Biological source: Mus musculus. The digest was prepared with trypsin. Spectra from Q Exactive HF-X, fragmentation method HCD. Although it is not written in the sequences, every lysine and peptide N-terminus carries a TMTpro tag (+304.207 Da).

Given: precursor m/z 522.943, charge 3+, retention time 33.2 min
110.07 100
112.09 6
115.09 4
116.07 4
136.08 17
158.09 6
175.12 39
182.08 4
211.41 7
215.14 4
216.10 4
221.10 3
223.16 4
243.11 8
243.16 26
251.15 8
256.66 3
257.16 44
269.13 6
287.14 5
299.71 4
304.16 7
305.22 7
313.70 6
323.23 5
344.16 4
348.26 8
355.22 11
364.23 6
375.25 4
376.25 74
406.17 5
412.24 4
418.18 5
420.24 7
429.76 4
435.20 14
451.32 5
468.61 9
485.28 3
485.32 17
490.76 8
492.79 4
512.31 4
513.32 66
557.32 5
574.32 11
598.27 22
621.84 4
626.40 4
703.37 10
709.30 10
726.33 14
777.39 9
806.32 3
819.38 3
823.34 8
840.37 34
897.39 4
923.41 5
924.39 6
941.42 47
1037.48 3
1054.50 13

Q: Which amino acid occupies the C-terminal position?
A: R (arginine).

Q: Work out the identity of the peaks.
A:
mz,ion
175.12,y1 +R
304.16,y2 +Q[Deamidated]
435.20,y3 +M
598.27,y4 +Y
726.33,y5 +Q
840.37,y6 +N
941.42,y7 +T
1054.50,y8 +L
376.25,b1 +A
513.32,b2 +H
257.16,b2^2+
626.40,b3 +L
313.70,b3^2+
364.23,b4^2+ +T
485.28,b6^2+ +NQ
158.09,y1-NH3
287.14,y2-NH3
418.18,y3-NH3
709.30,y5-NH3
823.34,y6-NH3
923.41,y7-H2O
924.39,y7-NH3
1037.48,y8-NH3
355.22,b4-H2O^2+
412.24,b5-H2O^2+
348.26,a1
485.32,a2
215.14,int LT
216.10,int TN
223.16,int HL-CO
243.11,int NQ
251.15,int HL
344.16,int TNQ
406.17,int NQY
110.07,imm H
112.09,imm R-NH3
136.08,imm Y
305.22,tag ion

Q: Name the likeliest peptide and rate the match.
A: AHLTNQYMQ[Deamidated]R
Estimated confidence: very high